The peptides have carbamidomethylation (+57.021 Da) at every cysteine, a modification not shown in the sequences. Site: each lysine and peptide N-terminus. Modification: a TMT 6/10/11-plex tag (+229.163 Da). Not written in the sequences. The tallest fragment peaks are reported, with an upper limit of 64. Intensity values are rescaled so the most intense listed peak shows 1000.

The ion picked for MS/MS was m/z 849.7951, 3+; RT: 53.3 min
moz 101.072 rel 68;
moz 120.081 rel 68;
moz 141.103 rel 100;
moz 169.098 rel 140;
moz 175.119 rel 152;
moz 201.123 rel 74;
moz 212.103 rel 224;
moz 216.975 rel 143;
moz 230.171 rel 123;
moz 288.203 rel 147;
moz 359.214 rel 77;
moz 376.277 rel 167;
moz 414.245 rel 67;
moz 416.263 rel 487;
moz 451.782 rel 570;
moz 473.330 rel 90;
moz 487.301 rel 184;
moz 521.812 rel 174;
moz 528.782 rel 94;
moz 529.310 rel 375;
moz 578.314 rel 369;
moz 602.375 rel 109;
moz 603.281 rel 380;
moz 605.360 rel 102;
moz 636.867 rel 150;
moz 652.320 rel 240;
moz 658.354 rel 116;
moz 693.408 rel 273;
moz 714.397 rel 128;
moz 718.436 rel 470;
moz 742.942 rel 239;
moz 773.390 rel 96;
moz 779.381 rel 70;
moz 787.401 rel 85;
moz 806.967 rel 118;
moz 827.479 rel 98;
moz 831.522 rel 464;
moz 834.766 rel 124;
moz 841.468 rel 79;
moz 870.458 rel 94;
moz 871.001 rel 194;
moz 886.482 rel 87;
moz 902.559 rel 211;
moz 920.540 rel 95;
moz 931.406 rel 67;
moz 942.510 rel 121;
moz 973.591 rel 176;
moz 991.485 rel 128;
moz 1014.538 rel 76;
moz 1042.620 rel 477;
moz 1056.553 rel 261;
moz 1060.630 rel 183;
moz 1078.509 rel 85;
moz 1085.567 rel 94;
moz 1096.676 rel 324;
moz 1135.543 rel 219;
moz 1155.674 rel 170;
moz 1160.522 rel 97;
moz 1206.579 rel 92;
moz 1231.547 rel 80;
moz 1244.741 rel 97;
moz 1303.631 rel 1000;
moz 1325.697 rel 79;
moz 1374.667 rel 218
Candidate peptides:
1. EVFLLAASIAPAGSGFEEPGTVR	secure
Elemental formula: C113[13C]4H184N27[15N]O35
Calculated mass: 2546.3583 Da
Precursor error: +2.0 ppm
Matched intensity: 46%
Protein's organism: Rattus norvegicus
Residues the ladder does not order: V2-L4, G15-F16, P19-V22
Peak identities:
* 1303.631 = y13
* 1042.620 = b8-H2O
* 718.436 = b4
* 831.522 = b5
* 529.310 = y5
* 652.320 = y13^2+
* 1135.543 = y11
* 1374.667 = y14
* 902.559 = b6
* 1060.630 = b8
* 973.591 = b7
* 175.119 = y1
* 169.098 = internal-AP
* 991.485 = y9
* 230.171 = cleaved tag
* 658.354 = y6
* 141.103 = internal-AP-CO
* 1244.741 = b10
* 1206.579 = y12
* 787.401 = y7
* 1078.509 = y10
* 359.214 = b1
* 201.123 = internal-SI
* 779.381 = y16-NH3^2+
* 120.081 = imm F
* 414.245 = y4-H2O

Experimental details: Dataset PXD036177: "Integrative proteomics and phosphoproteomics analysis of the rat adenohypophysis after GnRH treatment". Species: Rattus norvegicus. Recorded for this sample: material: adenohypophysis; multiplexed conditions: negative control and GnRH (gonadorelin) treated. Digestion of the proteins employed trypsin. Mass spectrometer Q Exactive HF, fragmentation HCD.